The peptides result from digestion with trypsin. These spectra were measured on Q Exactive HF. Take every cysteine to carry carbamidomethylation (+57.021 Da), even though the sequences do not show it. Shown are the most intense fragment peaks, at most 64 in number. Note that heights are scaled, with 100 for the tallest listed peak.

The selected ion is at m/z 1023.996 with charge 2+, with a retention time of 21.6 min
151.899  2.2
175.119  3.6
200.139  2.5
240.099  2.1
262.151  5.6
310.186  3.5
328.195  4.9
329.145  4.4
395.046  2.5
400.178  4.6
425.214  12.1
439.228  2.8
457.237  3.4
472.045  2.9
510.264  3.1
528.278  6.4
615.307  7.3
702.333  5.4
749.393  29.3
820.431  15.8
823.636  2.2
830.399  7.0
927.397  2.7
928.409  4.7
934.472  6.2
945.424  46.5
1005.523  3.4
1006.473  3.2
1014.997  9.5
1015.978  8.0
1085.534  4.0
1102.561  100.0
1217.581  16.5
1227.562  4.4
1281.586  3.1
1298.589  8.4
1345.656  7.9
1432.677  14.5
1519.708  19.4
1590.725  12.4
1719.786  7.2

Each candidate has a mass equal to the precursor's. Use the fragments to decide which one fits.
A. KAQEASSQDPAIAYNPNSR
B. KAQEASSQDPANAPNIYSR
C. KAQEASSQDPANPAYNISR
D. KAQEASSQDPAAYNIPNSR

Candidate B: KAQEASSQDPANAPNIYSR. For the b and y ions, the match counts are 19 for A, 24 for B, 21 for C and 19 for D.

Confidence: 0.99
Fragment assignments: 175.119 y1, 200.139 b2, 262.151 y2, 310.186 b3-H2O, 328.195 b3, 329.145 internal AQE, 425.214 y3, 439.228 b4-H2O, 457.237 b4, 510.264 b5-H2O, 528.278 b5, 615.307 b6, 702.333 b7, 749.393 y6, 820.431 y7, 830.399 b8, 928.409 b9-NH3, 934.472 y8, 945.424 b9, 1005.523 y9, 1014.997 parent-H2O++, 1085.534 y10-NH3, 1102.561 y10, 1217.581 y11, 1227.562 b12, 1281.586 b13-NH3, 1298.589 b13, 1345.656 y12, 1432.677 y13, 1519.708 y14, 1590.725 y15, 1719.786 y16